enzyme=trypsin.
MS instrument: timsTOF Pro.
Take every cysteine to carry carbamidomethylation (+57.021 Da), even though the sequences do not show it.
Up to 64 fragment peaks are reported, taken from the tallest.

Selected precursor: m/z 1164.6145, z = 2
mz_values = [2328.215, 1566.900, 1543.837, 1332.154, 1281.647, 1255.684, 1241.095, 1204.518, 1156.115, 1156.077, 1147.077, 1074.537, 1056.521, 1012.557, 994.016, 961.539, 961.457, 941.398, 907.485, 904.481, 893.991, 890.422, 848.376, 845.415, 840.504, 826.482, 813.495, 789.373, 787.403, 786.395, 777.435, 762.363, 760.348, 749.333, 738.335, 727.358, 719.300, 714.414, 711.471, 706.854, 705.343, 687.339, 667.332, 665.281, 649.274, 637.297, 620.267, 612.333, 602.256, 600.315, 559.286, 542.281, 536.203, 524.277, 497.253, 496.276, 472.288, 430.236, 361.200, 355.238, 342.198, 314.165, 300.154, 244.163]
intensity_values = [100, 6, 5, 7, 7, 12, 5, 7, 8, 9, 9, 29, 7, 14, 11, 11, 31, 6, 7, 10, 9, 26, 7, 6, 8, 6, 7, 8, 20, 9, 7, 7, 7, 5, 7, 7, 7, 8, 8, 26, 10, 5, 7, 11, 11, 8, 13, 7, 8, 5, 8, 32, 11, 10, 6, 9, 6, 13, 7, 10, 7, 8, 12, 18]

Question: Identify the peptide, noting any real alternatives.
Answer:
1. DLIEAYGQAIIELLVQEADPK, very high, 99%

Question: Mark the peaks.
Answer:
y2	244.16
b3	342.20
y4	430.24
b5-H2O	524.28
b5	542.28
y6	687.34
b6	705.34
b7	762.36
y7	786.40
b8	890.42
y16++	893.99
b9	961.46
y18++	994.02
y9	1012.56
b10-H2O	1056.52
b10	1074.54
precursor-NH3++	1156.12
y14	1566.90
precursor	2328.22

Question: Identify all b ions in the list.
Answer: b3, b5, b6, b7, b8, b9 and b10.

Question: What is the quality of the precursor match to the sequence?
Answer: Error in ppm: -5.0 (calculated m/z 1164.6203).

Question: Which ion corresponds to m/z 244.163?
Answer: Assignment for m/z 244.163: y2, i.e. the last 2 residues (PK), charge 1+.